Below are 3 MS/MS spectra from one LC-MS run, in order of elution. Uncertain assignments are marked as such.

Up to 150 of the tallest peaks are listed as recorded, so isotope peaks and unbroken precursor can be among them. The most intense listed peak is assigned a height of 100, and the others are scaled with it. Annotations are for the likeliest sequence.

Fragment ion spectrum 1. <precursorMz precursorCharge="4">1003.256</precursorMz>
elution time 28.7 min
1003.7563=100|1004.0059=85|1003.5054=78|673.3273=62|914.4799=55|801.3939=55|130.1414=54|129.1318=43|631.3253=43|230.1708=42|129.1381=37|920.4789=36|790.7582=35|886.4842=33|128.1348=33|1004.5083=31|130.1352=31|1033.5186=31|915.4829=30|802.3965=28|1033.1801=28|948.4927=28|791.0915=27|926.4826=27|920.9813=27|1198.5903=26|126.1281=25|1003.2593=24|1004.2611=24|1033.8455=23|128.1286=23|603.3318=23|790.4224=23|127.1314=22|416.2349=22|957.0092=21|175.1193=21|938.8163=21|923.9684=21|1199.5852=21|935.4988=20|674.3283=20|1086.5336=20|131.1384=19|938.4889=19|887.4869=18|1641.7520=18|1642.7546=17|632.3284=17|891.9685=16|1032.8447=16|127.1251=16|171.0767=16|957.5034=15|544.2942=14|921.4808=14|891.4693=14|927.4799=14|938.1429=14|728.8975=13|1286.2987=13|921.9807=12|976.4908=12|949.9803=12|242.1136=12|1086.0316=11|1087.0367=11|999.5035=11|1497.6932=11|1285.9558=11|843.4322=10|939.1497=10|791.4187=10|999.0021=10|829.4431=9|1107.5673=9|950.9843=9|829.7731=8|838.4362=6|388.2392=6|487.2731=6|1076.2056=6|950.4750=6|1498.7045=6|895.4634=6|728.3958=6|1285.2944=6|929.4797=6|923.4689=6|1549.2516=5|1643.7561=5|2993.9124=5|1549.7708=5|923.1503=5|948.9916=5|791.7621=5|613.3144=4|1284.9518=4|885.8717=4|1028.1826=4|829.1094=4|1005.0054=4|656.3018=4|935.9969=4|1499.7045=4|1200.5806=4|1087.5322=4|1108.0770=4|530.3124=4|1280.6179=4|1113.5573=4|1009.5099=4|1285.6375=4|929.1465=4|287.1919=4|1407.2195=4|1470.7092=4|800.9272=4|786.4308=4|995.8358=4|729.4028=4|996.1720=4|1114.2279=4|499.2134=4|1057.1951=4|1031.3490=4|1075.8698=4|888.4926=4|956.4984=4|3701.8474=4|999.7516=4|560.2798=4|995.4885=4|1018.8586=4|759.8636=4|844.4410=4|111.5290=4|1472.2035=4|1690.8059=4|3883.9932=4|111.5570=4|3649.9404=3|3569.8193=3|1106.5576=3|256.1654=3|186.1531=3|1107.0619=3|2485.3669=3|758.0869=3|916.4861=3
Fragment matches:
175.1193	y1
560.2798	y6
673.3273	y7
843.4322	y9
1198.5903	y13
1497.6932	y16
1641.7520	y18
1086.0316	y21^2
1032.8447	y28^3
287.1919	b1
416.2349	b2
487.2731	b3
544.2942	b4
631.3253	b5
801.3939	b7
914.4799	b8
920.4789	b15^2
790.4224	b18^3
838.4362	b20^3
938.1429	b23^3
656.3018	y7-NH3
613.3144	b5-H2O
1009.5099	b9-H2O
388.2392	a2
603.3318	a5
886.4842	a8
999.0021	prec-NH3^4
1003.2593	prec^4
171.0767	P[Oxidation]G internal
242.1136	P[Oxidation]GA internal
499.2134	P[Oxidation]GAAGE internal
530.3124	DGK[TMT6plex] internal
230.1708	intact tag
126.1281	reporter ion
127.1251	reporter ion
127.1314	reporter ion
128.1286	reporter ion
128.1348	reporter ion
129.1318	reporter ion
129.1381	reporter ion
130.1352	reporter ion
130.1414	reporter ion
131.1384	reporter ion
632.3284	b5 isotope
674.3283	y7 isotope
790.7582	b18^3 isotope
791.0915	b18^3 2nd isotope
791.4187	b18^3 3rd isotope
802.3965	b7 isotope
844.4410	y9 isotope
887.4869	a8 isotope
888.4926	a8 2nd isotope
915.4829	b8 isotope
916.4861	b8 2nd isotope
920.9813	b15^2 isotope
921.4808	b15^2 2nd isotope
921.9807	b15^2 3rd isotope
1003.5054	prec^4 isotope
1003.7563	prec^4 2nd isotope
1004.0059	prec^4 3rd isotope
1033.1801	y28^3 isotope
1033.5186	y28^3 2nd isotope
1033.8455	y28^3 3rd isotope
1086.5336	y21^2 isotope
1087.0367	y21^2 2nd isotope
1087.5322	y21^2 3rd isotope
1199.5852	y13 isotope
1200.5806	y13 2nd isotope
1498.7045	y16 isotope
1499.7045	y16 2nd isotope
1642.7546	y18 isotope
1643.7561	y18 2nd isotope
Interpretation: [TMT6plex]-GEAGSP[Oxidation]GIP[Oxidation]GPK[TMT6plex]GEDGK[TMT6plex]DGSP[Oxidation]GEP[Oxidation]GANGLP[Oxidation]GAAGER
Certainty: 35%
Alternative assignments: something else - 65%
Measured neutral mass: 4008.995 Da

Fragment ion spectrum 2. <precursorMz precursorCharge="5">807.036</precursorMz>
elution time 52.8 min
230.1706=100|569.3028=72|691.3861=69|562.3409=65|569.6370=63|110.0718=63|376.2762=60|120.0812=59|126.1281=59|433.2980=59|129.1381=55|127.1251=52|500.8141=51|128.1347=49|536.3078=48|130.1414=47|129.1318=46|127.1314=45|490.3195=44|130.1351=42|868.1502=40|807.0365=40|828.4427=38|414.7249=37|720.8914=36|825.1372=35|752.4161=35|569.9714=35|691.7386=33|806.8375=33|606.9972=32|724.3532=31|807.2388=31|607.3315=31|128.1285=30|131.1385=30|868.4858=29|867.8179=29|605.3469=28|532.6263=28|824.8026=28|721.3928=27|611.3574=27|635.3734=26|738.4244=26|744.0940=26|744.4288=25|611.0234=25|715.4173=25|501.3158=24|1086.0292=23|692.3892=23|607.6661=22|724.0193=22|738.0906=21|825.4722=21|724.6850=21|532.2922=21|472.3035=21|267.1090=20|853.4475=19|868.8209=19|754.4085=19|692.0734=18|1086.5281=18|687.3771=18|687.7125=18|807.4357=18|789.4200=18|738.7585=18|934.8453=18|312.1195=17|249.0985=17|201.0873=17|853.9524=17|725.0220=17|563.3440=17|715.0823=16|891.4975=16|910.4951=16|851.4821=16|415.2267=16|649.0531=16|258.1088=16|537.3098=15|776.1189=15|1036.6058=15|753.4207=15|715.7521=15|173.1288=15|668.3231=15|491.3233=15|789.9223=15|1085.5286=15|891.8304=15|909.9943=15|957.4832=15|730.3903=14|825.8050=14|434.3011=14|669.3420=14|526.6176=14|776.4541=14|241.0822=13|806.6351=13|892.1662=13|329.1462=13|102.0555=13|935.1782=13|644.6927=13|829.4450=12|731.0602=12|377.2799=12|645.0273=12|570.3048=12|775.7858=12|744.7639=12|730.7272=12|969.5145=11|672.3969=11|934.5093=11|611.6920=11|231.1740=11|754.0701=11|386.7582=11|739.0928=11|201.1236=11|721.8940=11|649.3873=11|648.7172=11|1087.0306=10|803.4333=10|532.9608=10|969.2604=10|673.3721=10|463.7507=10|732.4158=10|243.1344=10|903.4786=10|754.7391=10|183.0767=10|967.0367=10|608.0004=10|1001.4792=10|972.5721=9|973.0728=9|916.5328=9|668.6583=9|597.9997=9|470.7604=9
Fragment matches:
376.2762	y1
433.2980	y2
562.3409	y3
691.3861	y4
828.4427	y5
414.7249	y5^2
957.4832	y6
472.3035	b4^2
744.0940	b13^3
824.8026	b15^3
867.8179	b16^3
891.4975	b17^3
934.5093	b18^3
673.3721	y4-H2O
806.6351	prec^5
102.0555	imm(E)
110.0718	imm(H)
230.1706	intact tag
126.1281	reporter ion
127.1251	reporter ion
127.1314	reporter ion
128.1285	reporter ion
128.1347	reporter ion
129.1318	reporter ion
129.1381	reporter ion
130.1351	reporter ion
130.1414	reporter ion
131.1385	reporter ion
231.1740	intact tag isotope
377.2799	y1 isotope
415.2267	y5^2 isotope
434.3011	y2 isotope
563.3440	y3 isotope
692.3892	y4 isotope
744.4288	b13^3 isotope
744.7639	b13^3 2nd isotope
806.8375	prec^5 isotope
807.0365	prec^5 2nd isotope
807.2388	prec^5 3rd isotope
825.1372	b15^3 isotope
825.4722	b15^3 2nd isotope
825.8050	b15^3 3rd isotope
829.4450	y5 isotope
868.1502	b16^3 isotope
868.4858	b16^3 2nd isotope
868.8209	b16^3 3rd isotope
891.8304	b17^3 isotope
892.1662	b17^3 2nd isotope
934.8453	b18^3 isotope
935.1782	b18^3 2nd isotope
Interpretation: [TMT6plex]-K[TMT6plex]QVEQEK[TMT6plex]C[Carbamidomethyl]ELQAALEEAEASLEHEEGK[TMT6plex] at M+2
Certainty: 45%
Alternative assignments: [TMT6plex]-K[TMT6plex]QVEQEK[TMT6plex]C[Carbamidomethyl]EIQAALEEAEASLEHEEGK[TMT6plex] at M+2 - 45%
Measured neutral mass: 4030.144 Da (M+2 peak)

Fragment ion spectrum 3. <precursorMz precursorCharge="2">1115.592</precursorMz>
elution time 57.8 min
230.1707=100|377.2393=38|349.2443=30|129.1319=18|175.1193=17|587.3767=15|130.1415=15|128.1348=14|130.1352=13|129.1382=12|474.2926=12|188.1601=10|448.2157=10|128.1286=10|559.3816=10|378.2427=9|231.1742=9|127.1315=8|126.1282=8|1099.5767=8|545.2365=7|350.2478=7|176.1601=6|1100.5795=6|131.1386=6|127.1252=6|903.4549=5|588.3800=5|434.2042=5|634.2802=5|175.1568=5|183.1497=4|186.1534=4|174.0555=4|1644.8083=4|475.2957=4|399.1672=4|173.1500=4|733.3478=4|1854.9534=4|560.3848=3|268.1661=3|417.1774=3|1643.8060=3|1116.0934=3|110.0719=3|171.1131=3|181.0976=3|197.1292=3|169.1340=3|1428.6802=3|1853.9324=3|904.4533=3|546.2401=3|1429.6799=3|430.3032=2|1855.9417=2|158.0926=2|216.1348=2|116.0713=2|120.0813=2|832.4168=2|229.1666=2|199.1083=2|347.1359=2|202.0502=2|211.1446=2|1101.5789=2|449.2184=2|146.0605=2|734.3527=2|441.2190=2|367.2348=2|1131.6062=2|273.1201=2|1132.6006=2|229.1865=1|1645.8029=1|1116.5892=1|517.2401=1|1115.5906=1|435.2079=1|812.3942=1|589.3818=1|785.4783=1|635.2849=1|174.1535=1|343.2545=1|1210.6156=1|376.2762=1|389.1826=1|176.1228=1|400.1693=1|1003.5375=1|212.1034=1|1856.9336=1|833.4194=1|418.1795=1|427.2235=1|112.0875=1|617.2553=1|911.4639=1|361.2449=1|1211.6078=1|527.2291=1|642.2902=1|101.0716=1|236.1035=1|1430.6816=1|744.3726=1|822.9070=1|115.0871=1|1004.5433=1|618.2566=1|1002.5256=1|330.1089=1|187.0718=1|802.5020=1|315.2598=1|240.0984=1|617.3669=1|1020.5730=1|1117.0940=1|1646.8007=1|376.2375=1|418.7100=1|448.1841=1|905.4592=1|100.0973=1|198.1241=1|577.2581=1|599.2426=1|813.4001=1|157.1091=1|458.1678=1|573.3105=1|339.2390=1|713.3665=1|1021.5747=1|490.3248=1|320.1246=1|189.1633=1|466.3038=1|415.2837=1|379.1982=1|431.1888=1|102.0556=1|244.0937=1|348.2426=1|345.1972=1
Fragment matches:
175.1193	y1
448.2157	y4
577.2581	y5
634.2802	y6
733.3478	y7
832.4168	y8
903.4549	y9
1002.5256	y10
1099.5767	y11
1643.8060	y15
1853.9324	y17
377.2393	b1
474.2926	b2
587.3767	b3
785.4783	b5
1131.6062	b7
157.1091	y1-H2O
158.0926	y1-NH3
273.1201	y2-NH3
431.1888	y4-NH3
617.2553	y6-NH3
1210.6156	y12-NH3
1428.6802	y13-NH3
349.2443	a1
559.3816	a3
1115.5906	prec^2
169.1340	PV-CO internal
171.1131	VA internal
181.0976	PT-H2O internal
183.1497	PL-CO internal
187.0718	GE internal
197.1292	PV internal
199.1083	PT internal
211.1446	PL internal
244.0937	GEG internal
268.1661	PVA internal
320.1246	TW[Dioxidation] internal
347.1359	W[Dioxidation]Q internal
367.2348	PVAV internal
399.1672	PTW[Dioxidation]-H2O internal
417.1774	PTW[Dioxidation] internal
448.1841	TW[Dioxidation]Q internal
466.3038	PVAVV internal
545.2365	PTW[Dioxidation]Q internal
642.2902	PTW[Dioxidation]QP internal
101.0716	imm(Q)
102.0556	imm(E)
112.0875	imm(R-NH3)
120.0813	imm(F)
230.1707	intact tag
126.1282	reporter ion
127.1252	reporter ion
127.1315	reporter ion
128.1286	reporter ion
128.1348	reporter ion
129.1319	reporter ion
129.1382	reporter ion
130.1352	reporter ion
130.1415	reporter ion
131.1386	reporter ion
176.1228	y1 isotope
231.1742	intact tag isotope
350.2478	a1 isotope
378.2427	b1 isotope
400.1693	PTW[Dioxidation]-H2O internal isotope
418.1795	PTW[Dioxidation] internal isotope
449.2184	y4 isotope
475.2957	b2 isotope
546.2401	PTW[Dioxidation]Q internal isotope
560.3848	a3 isotope
588.3800	b3 isotope
589.3818	b3 2nd isotope
635.2849	y6 isotope
734.3527	y7 isotope
833.4194	y8 isotope
904.4533	y9 isotope
905.4592	y9 2nd isotope
1003.5375	y10 isotope
1004.5433	y10 2nd isotope
1100.5795	y11 isotope
1101.5789	y11 2nd isotope
1116.0934	prec^2 isotope
1116.5892	prec^2 2nd isotope
1117.0940	prec^2 3rd isotope
1132.6006	b7 isotope
1429.6799	y13-NH3 isotope
1430.6816	y13-NH3 2nd isotope
1644.8083	y15 isotope
1645.8029	y15 2nd isotope
1646.8007	y15 3rd isotope
Interpretation: [TMT6plex]-FPLPTW[Dioxidation]QPVAVVGEGTDR
Certainty: 90%
Elemental formula: C99[13C]4H157N24[15N]O30
Measured neutral mass: 2229.169 Da

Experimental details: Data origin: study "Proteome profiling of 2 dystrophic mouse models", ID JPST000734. Sample from Mus musculus. Experimental condition: strain: C57BL/6 background; material: tibialis anterior muscle; health: mixed: healthy and Duchenne muscular dystrophy models; multiplexed genotypes: wild type, mdx, mdx52 (3 mice each); fraction: IEF fraction 43. The proteins had been digested by trypsin. Tandem mass spectra were obtained on Q Exactive by means of HCD fragmentation.